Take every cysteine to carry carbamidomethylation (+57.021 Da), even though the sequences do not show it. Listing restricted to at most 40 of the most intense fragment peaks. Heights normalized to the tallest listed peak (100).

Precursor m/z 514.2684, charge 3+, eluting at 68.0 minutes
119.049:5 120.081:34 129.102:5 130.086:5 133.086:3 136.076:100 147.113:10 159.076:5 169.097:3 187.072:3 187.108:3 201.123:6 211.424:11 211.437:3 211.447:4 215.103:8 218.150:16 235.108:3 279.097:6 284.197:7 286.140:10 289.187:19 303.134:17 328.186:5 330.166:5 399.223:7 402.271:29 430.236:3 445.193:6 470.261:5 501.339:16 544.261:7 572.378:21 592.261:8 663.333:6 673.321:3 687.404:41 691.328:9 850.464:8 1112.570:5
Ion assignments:
ion	m/z
F immonium	120.081
y_1-H2O	129.102
y_1-NH3	130.086
Y immonium	136.076
y_1	147.113
DA-CO internal	159.076
DA internal	187.072
a_2	187.108
y_2-NH3	201.123
b_2	215.103
y_2	218.150
YD internal	279.097
AVL internal	284.197
DAV internal	286.140
y_3	289.187
b_3	328.186
N[Deamidated]LT internal	330.166
DAVL internal	399.223
y_4	402.271
N[Deamidated]LTD internal	445.193
y_5	501.339
b_5	544.261
y_6	572.378
a_6	663.333
b_6-H2O	673.321
y_7	687.404
b_6	691.328
y_8	850.464
y_10	1112.570
Putative peptide: VN[Deamidated]LTDFYDAVLAAK, firm
Modified residues: deamidation on N2
Elemental formula: C71H109N15O23
Calculated monoisotopic mass: 1539.7821 Da
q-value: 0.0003
Measured neutral mass: 1539.783 Da

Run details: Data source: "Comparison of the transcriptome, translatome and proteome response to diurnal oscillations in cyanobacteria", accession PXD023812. The sample derives from Synechocystis sp. PCC 6803 substr. GT-I. Conditions of this sample: strain: PCC 6803 substrain GT-I; material: cells; medium: BG-11; setting: turbidostat photobioreactor, artificial day-night light regime, 7% CO2. The proteins underwent trypsin digestion. The instrument was Q Exactive HF, and the fragmentation method was HCD.